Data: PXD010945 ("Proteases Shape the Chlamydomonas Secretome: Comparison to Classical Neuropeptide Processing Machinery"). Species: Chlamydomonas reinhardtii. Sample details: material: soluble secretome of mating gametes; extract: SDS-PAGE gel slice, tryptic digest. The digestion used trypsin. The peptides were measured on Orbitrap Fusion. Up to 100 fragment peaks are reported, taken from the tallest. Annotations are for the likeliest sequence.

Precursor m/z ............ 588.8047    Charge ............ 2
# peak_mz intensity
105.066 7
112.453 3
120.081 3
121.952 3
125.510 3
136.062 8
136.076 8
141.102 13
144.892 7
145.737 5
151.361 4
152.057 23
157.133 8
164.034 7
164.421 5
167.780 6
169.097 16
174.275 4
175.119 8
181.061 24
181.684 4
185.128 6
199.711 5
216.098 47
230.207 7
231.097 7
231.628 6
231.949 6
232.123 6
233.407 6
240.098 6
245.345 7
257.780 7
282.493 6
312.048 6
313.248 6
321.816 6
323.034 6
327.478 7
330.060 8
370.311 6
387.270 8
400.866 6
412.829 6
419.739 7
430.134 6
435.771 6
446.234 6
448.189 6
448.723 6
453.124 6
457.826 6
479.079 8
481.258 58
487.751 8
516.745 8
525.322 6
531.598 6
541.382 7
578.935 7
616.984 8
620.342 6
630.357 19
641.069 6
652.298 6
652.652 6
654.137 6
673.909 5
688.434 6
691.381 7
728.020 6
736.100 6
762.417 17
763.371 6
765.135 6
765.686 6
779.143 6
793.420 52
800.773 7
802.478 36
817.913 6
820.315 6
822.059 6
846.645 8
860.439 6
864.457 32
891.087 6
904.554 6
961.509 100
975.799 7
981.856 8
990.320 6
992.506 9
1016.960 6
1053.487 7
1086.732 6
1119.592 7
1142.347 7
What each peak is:
136.076 immonium Y
175.119 y1
216.098 b2
387.270 y3
481.258 y9^2
630.357 y6
793.420 y7
864.457 y8
961.509 y9
Peptide candidates:
* SQPAYGADVLR | 0.99
Modified residues: none
Monoisotopic mass: 1175.5935 Da
Precursor error: +1.2 ppm
Intensity explained: 34%
Protein match: isoleucine--tRNA ligase (CHLRE_16g689871v5, A0A2K3CW82)
Protein positions: 725-735
Measured neutral mass: 1175.595 Da
Order taken from the database: S1-Q2, G6-D8, V9-L10